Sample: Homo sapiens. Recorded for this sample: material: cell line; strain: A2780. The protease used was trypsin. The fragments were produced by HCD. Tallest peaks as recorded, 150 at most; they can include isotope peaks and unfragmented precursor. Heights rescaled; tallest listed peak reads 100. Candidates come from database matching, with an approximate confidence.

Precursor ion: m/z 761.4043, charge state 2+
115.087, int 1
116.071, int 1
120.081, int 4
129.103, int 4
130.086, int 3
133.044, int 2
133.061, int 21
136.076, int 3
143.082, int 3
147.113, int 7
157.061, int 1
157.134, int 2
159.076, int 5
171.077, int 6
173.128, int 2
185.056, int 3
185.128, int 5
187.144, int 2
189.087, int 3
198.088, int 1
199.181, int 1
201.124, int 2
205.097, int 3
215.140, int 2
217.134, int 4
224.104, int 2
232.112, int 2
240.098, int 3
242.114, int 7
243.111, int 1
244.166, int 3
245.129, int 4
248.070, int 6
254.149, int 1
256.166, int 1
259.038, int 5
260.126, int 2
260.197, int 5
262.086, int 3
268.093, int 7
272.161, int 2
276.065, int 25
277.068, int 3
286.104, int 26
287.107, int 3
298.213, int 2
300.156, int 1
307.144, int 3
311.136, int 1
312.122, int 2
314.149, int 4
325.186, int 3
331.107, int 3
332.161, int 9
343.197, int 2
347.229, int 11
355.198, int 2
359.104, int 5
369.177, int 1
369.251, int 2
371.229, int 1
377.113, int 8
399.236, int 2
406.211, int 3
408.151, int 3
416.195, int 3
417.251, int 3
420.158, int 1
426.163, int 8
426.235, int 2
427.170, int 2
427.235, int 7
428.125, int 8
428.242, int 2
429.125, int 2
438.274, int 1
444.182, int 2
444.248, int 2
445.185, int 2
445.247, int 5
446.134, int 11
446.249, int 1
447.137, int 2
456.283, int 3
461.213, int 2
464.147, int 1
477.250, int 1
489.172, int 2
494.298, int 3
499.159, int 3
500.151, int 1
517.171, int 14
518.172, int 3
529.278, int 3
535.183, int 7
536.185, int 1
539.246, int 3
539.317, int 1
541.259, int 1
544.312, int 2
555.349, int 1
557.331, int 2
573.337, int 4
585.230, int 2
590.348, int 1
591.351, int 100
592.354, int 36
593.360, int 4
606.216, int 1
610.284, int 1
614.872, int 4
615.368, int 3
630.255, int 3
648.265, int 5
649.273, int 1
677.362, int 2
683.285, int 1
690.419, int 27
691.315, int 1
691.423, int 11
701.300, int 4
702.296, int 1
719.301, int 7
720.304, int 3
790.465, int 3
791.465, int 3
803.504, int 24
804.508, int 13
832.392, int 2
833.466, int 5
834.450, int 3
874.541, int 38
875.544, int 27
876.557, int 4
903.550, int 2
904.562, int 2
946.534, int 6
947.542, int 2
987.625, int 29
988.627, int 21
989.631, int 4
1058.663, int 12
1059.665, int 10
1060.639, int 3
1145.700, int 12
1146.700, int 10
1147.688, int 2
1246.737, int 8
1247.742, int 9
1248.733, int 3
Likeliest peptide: DC(cam)TSALALVPFSIK
Estimated confidence: 99%
Mods: carbamidomethylation on C2
Chemical formula: C68H112N16O21S
Error: +2.1 ppm
Protein match: Mitochondrial import receptor subunit TOM34 (TOMM34, Q15785)
Observed mass: 1520.794 Da
Matched peaks:
* 120.081 = immonium F
* 129.103 = y1-H2O+
* 130.086 = y1-NH3+
* 133.044 = immonium C(cam)
* 147.113 = y1+
* 157.134 = int(AL-CO)
* 159.076 = int(SA)
* 171.077 = int(TS-H2O)
* 173.128 = int(SI-CO)
* 185.128 = int(AL)
* 189.087 = int(TS)
* 201.124 = int(SI)
* 217.134 = int(PF-CO)
* 242.114 = int(TSA-H2O)
* 245.129 = int(PF)
* 248.070 = a2+
* 254.149 = int(SAL-H2O)
* 256.166 = int(ALA)
* 260.126 = int(TSA)
* 260.197 = y2+
* 262.086 = int(C(cam)T)
* 272.161 = int(SAL)
* 276.065 = b2+
* 277.068 = b2+ M+1
* 298.213 = int(LAL)
* 314.149 = int(PFS-H2O)
* 332.161 = int(PFS)
* 343.197 = int(SALA)
* 347.229 = y3+
* 359.104 = b3-H2O+
* 369.251 = int(ALAL)
* 377.113 = b3+
* 420.158 = int(C(cam)TSA)
* 445.247 = int(PFSI)
* 446.134 = b4-H2O+
* 446.249 = int(PFSI) M+1
* 447.137 = b4-H2O+ M+1
* 464.147 = b4+
* 494.298 = y4+
* 517.171 = b5-H2O+
* 518.172 = b5-H2O+ M+1
* 535.183 = b5+
* 536.185 = b5+ M+1
* 573.337 = y5-H2O+
* 591.351 = y5+
* 592.354 = y5+ M+1
* 593.360 = y5+ M+2
* 614.872 = y12-H2O++
* 630.255 = b6-H2O+
* 648.265 = b6+
* 649.273 = b6+ M+1
* 690.419 = y6+
* 691.423 = y6+ M+1
* 701.300 = b7-H2O+
* 719.301 = b7+
* 720.304 = b7+ M+1
* 803.504 = y7+
* 804.508 = y7+ M+1
* 832.392 = b8+
* 874.541 = y8+
* 875.544 = y8+ M+1
* 987.625 = y9+
* 988.627 = y9+ M+1
* 989.631 = y9+ M+2
* 1058.663 = y10+
* 1059.665 = y10+ M+1
* 1145.700 = y11+
* 1146.700 = y11+ M+1
* 1246.737 = y12+
* 1247.742 = y12+ M+1